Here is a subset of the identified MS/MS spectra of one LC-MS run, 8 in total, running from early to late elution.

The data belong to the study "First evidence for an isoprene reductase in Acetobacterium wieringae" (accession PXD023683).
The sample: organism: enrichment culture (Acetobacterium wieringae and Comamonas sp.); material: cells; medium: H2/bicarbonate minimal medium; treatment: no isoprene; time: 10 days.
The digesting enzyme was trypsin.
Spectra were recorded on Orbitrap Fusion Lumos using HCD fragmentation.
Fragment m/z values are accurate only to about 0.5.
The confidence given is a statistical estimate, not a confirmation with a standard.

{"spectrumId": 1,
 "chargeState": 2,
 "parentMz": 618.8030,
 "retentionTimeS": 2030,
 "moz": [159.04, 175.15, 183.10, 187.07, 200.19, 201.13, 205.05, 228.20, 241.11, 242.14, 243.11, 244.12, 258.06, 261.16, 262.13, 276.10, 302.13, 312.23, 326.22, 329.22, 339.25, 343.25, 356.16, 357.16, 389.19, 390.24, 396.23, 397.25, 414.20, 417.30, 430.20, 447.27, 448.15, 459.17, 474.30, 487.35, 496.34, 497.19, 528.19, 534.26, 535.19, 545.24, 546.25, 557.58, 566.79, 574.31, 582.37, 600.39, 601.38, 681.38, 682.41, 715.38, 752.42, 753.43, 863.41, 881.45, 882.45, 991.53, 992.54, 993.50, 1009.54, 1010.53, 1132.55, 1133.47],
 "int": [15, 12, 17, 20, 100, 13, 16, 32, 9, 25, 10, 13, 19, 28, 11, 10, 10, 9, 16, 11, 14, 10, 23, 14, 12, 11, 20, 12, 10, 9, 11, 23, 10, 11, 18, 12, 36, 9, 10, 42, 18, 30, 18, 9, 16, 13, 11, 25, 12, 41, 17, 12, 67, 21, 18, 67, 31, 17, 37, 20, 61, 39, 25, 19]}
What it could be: {"NLQEAFSWNK": 0.99}
Precursor error: -1.6 ppm | Backbone bonds with an ion: 7 of 9 | Stretches of unproven order: N1-L2, N9-K10
Labelled peaks: {"imm(W)": 159.04, "a2": 200.19, "b2": 228.20, "y2-NH3": 244.12, "y2": 261.16, "b3-NH3": 339.25, "b3": 356.16, "y3-NH3": 430.20, "y3": 447.27, "y3 isotope": 448.15, "y4": 534.26, "y4 isotope": 535.19, "y5": 681.38, "y5 isotope": 682.41, "y6": 752.42, "y6 isotope": 753.43, "y7-H2O": 863.41, "y7": 881.45, "y7 isotope": 882.45, "y8-H2O": 991.53, "y8": 1009.54, "y8 isotope": 1010.53}

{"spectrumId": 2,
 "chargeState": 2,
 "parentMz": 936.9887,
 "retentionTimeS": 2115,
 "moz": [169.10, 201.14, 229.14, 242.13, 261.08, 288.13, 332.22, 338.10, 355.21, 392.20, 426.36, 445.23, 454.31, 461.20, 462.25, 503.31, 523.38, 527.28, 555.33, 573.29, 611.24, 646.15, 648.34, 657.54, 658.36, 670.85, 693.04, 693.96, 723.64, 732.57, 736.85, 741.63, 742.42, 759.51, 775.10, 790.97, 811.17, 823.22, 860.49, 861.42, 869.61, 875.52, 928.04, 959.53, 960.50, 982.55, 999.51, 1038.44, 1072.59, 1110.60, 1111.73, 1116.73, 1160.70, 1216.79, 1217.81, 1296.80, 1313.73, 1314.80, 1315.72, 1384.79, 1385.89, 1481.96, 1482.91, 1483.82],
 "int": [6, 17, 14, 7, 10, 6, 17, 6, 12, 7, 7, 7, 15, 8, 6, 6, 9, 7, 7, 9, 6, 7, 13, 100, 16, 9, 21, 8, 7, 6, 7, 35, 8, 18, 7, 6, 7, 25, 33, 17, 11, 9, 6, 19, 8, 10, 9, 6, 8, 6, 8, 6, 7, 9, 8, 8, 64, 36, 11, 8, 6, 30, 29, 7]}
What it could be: {"DLYPAPGSLVTGEQLQGK": 0.99}
Precursor error: -0.0 ppm | Backbone bonds with an ion: 12 of 17 | Stretches of unproven order: D1-L2, G7-S8, G12-E13, Q16-K18
Labelled peaks: {"a2": 201.14, "b2": 229.14, "y3": 332.22, "b3": 392.20, "y4": 445.23, "a4": 461.20, "y5-H2O": 555.33, "y5": 573.29, "y13-H2O(2+)": 648.34, "y13(2+)": 657.54, "y14(2+)": 693.04, "y15-H2O(2+)": 732.57, "y15(2+)": 741.63, "y7": 759.51, "y16(2+)": 823.22, "y8": 860.49, "y8 isotope": 861.42, "prec-H2O(2+)": 928.04, "y9": 959.53, "y9 isotope": 960.50, "y10": 1072.59, "y12": 1216.79, "y12 isotope": 1217.81, "y13-NH3": 1296.80, "y13": 1313.73, "y13 isotope": 1314.80, "y14": 1384.79, "y14 isotope": 1385.89, "y15": 1481.96, "y15 isotope": 1482.91}

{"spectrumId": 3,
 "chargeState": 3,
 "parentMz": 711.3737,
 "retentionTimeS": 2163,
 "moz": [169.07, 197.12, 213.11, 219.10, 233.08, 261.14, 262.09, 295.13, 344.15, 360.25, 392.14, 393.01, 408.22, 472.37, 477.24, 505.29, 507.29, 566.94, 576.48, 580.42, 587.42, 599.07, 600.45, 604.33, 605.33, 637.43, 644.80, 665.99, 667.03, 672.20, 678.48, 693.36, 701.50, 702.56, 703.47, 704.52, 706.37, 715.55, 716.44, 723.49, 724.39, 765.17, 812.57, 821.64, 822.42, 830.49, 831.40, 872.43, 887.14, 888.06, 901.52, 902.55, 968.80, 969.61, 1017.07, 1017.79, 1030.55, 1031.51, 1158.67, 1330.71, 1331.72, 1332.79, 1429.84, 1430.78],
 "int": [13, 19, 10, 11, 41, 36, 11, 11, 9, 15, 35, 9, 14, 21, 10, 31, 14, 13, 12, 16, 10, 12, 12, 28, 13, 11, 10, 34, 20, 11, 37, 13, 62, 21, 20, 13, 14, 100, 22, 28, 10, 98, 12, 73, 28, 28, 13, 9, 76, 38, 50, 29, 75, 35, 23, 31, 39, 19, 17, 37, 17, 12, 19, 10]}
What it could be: {"VPYMLVVGDKEAEGGDLALR": 0.99}
Precursor error: +0.4 ppm | Backbone bonds with an ion: 15 of 19 | Stretches of unproven order: L17-R20
Labelled peaks: {"b2": 197.12, "b3": 360.25, "y4": 472.37, "y5": 587.42, "b5": 604.33, "b5 isotope": 605.33, "y12(2+)": 637.43, "y13(2+)": 665.99, "y19(3+)": 678.48, "y7": 701.50, "y7 isotope": 702.56, "y14-H2O(2+)": 706.37, "y14(2+)": 715.55, "y15(2+)": 765.17, "y16-H2O(2+) or y8-H2O": 812.57, "y16(2+)": 821.64, "y8": 830.49, "y8 isotope": 831.40, "y17(2+)": 887.14, "y9": 901.52, "y9 isotope": 902.55, "y18(2+)": 968.80, "y19(2+)": 1017.07, "y10": 1030.55, "y10 isotope": 1031.51, "y11": 1158.67, "y13": 1330.71, "y13 isotope": 1331.72, "y14": 1429.84, "y14 isotope": 1430.78}

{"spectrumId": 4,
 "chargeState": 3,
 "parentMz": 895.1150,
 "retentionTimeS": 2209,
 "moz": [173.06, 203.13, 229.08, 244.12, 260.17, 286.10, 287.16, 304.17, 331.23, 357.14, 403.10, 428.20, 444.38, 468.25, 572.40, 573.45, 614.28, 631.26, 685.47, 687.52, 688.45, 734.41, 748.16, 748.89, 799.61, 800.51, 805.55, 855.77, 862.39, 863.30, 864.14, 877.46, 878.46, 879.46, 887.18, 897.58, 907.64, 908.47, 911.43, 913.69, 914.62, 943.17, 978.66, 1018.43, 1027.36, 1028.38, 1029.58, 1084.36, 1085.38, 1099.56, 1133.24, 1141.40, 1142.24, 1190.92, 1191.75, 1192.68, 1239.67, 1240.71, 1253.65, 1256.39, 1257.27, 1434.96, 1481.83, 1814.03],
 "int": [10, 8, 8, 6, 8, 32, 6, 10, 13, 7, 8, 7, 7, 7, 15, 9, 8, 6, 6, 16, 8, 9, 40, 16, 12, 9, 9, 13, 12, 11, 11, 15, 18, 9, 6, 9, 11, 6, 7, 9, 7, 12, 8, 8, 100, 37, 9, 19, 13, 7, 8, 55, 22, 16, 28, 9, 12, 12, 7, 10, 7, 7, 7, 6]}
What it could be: {"ATMVNNPAASEYDKYDLIDGAIAIK": 0.99}
Precursor error: +0.8 ppm | Backbone bonds with an ion: 16 of 24 | Stretches of unproven order: A1-T2, S10-Y12, D13-K14, Y15-D16, G20-A21, I24-K25
Labelled peaks: {"b2": 173.06, "y2": 260.17, "b3-H2O": 286.10, "b3": 304.17, "y3": 331.23, "b4": 403.10, "y4": 444.38, "y6": 572.40, "b6-NH3": 614.28, "b6": 631.26, "y7": 687.52, "y7 isotope": 688.45, "y14(2+) or b8": 799.61, "y16(2+)": 907.64, "y9": 913.69, "y17(2+)": 943.17, "y18(2+)": 978.66, "y19(2+)": 1027.36, "y20(2+)": 1084.36, "y21(2+)": 1141.40, "y22(2+)": 1190.92, "y11": 1191.75, "y11 isotope": 1192.68, "y23(2+)": 1256.39, "y13": 1434.96, "y16": 1814.03}

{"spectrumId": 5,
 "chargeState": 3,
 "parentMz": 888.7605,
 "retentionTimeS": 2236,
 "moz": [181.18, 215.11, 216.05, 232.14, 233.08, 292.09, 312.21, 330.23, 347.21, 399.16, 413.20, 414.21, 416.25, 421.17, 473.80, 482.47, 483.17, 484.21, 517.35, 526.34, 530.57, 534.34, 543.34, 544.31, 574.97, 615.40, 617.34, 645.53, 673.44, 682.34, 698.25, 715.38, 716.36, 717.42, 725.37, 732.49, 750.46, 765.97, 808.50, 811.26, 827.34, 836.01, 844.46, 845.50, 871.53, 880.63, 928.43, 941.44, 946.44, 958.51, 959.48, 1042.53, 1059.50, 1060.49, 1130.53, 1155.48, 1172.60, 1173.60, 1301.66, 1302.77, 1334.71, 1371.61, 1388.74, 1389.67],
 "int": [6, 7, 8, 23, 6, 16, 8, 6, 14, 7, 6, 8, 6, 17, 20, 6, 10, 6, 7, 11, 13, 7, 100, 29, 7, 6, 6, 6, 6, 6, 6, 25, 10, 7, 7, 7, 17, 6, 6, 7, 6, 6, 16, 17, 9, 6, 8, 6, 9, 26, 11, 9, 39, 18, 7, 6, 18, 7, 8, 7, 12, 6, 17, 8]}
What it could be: {"YQEIDTITLAQSELTNEGDPVDGR": 0.99}
Precursor error: +1.3 ppm | Backbone bonds with an ion: 14 of 23 | Stretches of unproven order: Y1-Q2, D5-T6, I7-Q11, G18-D19, P20-V21, G23-R24
Labelled peaks: {"y2": 232.14, "b2": 292.09, "y3": 347.21, "b3": 421.17, "b4-NH3": 517.35, "y5-NH3": 526.34, "b4": 534.34, "y5": 543.34, "y5 isotope": 544.31, "b12-H2O(2+)": 673.44, "b12(2+)": 682.34, "y7-NH3": 698.25, "y7": 715.38, "y7 isotope": 716.36, "b6": 750.46, "y8-NH3": 827.34, "y8": 844.46, "y9-NH3": 941.44, "b8-H2O": 946.44, "y9": 958.51, "y9 isotope": 959.48, "y10-NH3": 1042.53, "y10": 1059.50, "y10 isotope": 1060.49, "b10-H2O": 1130.53, "y11-NH3": 1155.48, "y11": 1172.60, "y11 isotope": 1173.60, "y12": 1301.66, "y12 isotope": 1302.77, "y13-NH3": 1371.61, "y13": 1388.74, "y13 isotope": 1389.67}

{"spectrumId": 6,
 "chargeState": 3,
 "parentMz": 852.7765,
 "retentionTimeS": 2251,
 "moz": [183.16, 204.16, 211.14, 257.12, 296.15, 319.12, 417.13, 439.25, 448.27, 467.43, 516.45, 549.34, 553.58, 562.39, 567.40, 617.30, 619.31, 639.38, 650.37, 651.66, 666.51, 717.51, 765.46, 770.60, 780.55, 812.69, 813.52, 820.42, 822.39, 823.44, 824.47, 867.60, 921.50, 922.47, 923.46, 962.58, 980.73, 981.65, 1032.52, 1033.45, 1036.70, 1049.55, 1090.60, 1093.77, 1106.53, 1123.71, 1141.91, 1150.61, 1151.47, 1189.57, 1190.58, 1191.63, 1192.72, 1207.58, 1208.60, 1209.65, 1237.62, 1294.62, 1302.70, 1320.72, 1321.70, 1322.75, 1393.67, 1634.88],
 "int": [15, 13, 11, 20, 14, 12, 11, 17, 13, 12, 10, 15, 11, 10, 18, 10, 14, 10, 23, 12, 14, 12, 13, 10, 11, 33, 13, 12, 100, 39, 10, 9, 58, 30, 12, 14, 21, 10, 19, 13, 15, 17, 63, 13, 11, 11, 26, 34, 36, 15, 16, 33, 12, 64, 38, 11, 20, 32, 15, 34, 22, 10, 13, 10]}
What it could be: {"GAQPIIDKVNSILGTQVGDTTEDGK": 0.99}
Precursor error: -0.1 ppm | Backbone bonds with an ion: 17 of 24 | Stretches of unproven order: G1-Q3, P4-I5, I6-K8, N10-S11, G24-K25
Labelled peaks: {"y2": 204.16, "b3": 257.12, "y3": 319.12, "y4": 448.27, "b5": 467.43, "y5": 549.34, "b6-H2O or b11(2+)": 562.39, "b12(2+)": 619.31, "y6": 650.37, "b13-H2O(2+)": 666.51, "y14(2+)": 717.51, "y7": 765.46, "y8": 822.39, "y17(2+)": 867.60, "y9": 921.50, "y9 isotope": 922.47, "y10-NH3": 1032.52, "y10-NH3 isotope": 1033.45, "b10 or y20-H2O(2+)": 1036.70, "y10": 1049.55, "b11": 1123.71, "y11": 1150.61, "y12-H2O": 1189.57, "y12-NH3": 1190.58, "y12": 1207.58, "y12 isotope": 1208.60, "y13-H2O": 1302.70, "y13": 1320.72, "y13 isotope": 1321.70, "y16": 1634.88}

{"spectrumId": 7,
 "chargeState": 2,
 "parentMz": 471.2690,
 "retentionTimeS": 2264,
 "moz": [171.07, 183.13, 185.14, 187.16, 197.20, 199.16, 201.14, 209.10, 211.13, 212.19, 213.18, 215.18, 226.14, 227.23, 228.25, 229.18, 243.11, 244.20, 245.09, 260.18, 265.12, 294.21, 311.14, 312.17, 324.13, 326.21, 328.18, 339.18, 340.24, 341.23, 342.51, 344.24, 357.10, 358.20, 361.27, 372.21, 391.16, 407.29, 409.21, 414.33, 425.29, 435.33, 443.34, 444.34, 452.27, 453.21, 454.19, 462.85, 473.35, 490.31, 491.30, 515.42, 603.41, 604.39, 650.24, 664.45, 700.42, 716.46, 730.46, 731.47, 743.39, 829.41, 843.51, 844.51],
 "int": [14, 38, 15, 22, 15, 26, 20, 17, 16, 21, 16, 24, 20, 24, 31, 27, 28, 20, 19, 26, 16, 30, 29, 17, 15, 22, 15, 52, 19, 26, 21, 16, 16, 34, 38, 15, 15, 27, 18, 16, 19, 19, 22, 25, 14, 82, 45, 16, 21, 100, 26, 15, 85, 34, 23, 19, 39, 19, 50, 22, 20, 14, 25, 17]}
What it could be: {"(pyro)-QNLLETIK": 0.98}
Precursor error: +0.5 ppm | Backbone bonds with an ion: 5 of 7 | Stretches of unproven order: Q1-N2, I7-K8
Labelled peaks: {"b2-NH3": 209.10, "b2": 226.14, "y2": 260.18, "a3": 311.14, "b3": 339.18, "y3-NH3": 344.24, "y3": 361.27, "b4": 452.27, "y4": 490.31, "y4 isotope": 491.30, "y5": 603.41, "y5 isotope": 604.39, "y6": 716.46}

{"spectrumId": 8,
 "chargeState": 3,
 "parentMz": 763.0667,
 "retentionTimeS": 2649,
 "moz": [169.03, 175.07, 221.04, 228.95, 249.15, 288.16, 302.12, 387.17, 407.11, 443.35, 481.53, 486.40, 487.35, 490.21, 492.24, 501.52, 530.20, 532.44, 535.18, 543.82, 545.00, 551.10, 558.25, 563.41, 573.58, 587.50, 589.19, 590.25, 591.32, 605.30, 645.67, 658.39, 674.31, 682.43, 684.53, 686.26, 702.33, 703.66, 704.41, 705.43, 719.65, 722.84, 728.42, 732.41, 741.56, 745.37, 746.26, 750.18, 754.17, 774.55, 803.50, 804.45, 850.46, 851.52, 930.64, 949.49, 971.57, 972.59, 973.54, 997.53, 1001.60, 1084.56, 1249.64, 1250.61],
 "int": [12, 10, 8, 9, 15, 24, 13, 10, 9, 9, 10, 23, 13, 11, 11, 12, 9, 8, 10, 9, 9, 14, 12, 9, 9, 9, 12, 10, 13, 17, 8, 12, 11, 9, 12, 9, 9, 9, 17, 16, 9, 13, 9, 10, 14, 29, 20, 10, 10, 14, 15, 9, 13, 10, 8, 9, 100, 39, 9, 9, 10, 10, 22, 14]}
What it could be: {"EVDGGMETLSLALPAVVTTDLR": 0.90}
Precursor error: +0.2 ppm | Backbone bonds with an ion: 8 of 21 | Stretches of unproven order: E1-M6, E7-A12, P14-A15, T18-D20
Labelled peaks: {"y1": 175.07, "y2": 288.16, "b6": 589.19, "y5": 605.30, "y6": 704.41, "y7": 803.50, "y7 isotope": 804.45, "y16(2+)": 850.46, "y9": 971.57, "y10": 1084.56}